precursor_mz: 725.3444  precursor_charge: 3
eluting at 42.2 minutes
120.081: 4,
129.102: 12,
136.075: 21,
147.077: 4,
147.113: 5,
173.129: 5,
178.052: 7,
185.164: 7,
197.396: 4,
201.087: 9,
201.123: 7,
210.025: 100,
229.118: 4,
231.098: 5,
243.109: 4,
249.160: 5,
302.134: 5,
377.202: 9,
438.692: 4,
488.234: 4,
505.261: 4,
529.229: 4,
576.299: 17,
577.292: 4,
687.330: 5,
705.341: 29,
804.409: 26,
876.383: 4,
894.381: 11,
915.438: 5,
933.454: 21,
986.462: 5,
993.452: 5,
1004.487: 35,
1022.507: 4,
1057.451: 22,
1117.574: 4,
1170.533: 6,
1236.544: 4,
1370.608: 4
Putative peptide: SKETAM(+15.99)TEYIAEVEAQTEK (firm, 99%)
Elemental formula: C91H148N22O37S | Monoisotopic mass: 2173.0096 Da | Precursor error: +0.8 ppm | Intensity explained: 63% | Cleavages seen: 10 of 18 | Precursor neutral mass: 2173.011 Da | Residues whose order the peaks leave open: S1-E8, T17-E18
What each peak is: 129.102 y(1)-H2O | 136.075 immonium Y | 147.113 y(1) | 201.087 internal AE | 201.123 internal EV-CO | 229.118 internal EV | 231.098 internal ET | 302.134 internal ETA | 377.202 y(3) | 438.692 b(8)-H2O²⁺ | 488.234 y(4)-NH3 | 505.261 y(4) | 529.229 b(9)²⁺ | 576.299 y(5) | 687.330 y(6)-H2O | 705.341 y(6) | 804.409 y(7) | 876.383 b(8)-H2O | 894.381 b(8) | 933.454 y(8) | 993.452 b(9)-CH4SO | 1004.487 y(9) | 1057.451 b(9) | 1117.574 y(10) | 1170.533 b(10) | 1370.608 b(12)

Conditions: Digestion protease: trypsin. How were the ions fragmented? By HCD.